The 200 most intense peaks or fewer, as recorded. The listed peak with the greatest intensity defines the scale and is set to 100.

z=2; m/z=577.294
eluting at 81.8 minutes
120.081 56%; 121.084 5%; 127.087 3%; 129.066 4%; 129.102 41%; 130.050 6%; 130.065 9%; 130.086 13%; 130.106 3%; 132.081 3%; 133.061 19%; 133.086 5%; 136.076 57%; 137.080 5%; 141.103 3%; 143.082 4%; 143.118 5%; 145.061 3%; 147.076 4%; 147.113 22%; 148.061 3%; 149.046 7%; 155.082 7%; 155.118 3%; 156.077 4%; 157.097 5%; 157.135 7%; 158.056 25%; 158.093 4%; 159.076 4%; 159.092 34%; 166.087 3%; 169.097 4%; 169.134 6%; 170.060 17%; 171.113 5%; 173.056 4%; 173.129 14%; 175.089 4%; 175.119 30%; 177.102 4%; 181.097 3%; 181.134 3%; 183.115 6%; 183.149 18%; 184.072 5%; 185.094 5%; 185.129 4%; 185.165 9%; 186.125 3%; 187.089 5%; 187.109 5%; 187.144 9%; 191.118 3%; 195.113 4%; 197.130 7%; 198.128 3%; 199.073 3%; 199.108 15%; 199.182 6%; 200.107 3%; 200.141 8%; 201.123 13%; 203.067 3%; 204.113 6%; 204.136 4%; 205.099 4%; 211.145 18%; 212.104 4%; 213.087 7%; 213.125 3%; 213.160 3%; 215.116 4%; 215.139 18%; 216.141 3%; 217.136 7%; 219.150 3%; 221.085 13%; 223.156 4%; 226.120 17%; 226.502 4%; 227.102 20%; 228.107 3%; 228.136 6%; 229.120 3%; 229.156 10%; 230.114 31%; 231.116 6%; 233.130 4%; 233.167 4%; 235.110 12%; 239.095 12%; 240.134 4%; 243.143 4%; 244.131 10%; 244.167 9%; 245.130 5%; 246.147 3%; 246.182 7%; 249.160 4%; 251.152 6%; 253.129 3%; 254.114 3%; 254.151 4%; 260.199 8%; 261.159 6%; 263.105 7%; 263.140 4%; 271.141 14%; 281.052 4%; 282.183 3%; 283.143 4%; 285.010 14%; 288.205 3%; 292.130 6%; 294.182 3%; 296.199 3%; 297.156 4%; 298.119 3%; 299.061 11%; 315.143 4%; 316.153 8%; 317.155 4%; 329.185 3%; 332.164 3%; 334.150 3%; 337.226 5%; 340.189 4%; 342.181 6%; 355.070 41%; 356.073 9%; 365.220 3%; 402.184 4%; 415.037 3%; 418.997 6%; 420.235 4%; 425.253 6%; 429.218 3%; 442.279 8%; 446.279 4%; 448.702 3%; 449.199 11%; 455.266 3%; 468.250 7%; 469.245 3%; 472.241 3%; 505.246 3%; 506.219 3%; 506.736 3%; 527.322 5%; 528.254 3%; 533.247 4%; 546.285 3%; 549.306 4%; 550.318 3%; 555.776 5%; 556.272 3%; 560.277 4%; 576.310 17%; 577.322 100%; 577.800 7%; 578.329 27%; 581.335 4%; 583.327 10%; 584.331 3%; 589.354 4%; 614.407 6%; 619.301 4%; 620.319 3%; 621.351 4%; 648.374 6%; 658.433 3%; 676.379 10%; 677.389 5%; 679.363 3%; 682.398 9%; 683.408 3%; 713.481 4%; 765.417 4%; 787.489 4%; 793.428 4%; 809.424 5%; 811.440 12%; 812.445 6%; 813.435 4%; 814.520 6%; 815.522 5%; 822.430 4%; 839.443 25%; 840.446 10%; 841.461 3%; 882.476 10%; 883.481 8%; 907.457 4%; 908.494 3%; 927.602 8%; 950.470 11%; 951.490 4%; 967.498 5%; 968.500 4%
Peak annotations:
| m/z | ion |
|---|---|
| 175.12 | y1 |
| 288.21 | y2 |
| 442.28 | y4 |
| 676.38 | y6 |
| 839.44 | y7 |
| 967.50 | y8 |
| 315.14 | b2 |
| 158.09 | y1-NH3 |
| 425.25 | y4-NH3 |
| 950.47 | y8-NH3 |
| 298.12 | b2-NH3 |
| 120.08 | immonium F |
| 136.08 | immonium Y |
| 159.09 | immonium W |
| 121.08 | immonium F isotope |
| 137.08 | immonium Y isotope |
| 677.39 | y6 isotope |
| 840.45 | y7 isotope |
| 968.50 | y8 isotope |
Likeliest peptide: WQYSFPGLR - near certain
PTMs: none | Formula: C56H76N14O13 | Monoisotopic mass: 1152.5716 Da | Intensity explained: 18% | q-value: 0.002 | From protein: PhoD-like phosphatase domain-containing protein (SEUCBS140593_005694, A0ABP0BZG0) | Location: 247-255 | Residues the ladder does not order: S4-F5, P6-G7

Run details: Biological source: Sporothrix sp. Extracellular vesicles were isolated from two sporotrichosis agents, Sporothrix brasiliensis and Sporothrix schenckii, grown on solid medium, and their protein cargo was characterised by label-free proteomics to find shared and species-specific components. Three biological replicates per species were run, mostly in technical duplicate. The proteins were cleaved with trypsin. Mass spectrometer Orbitrap Exploris 480, fragmentation HCD.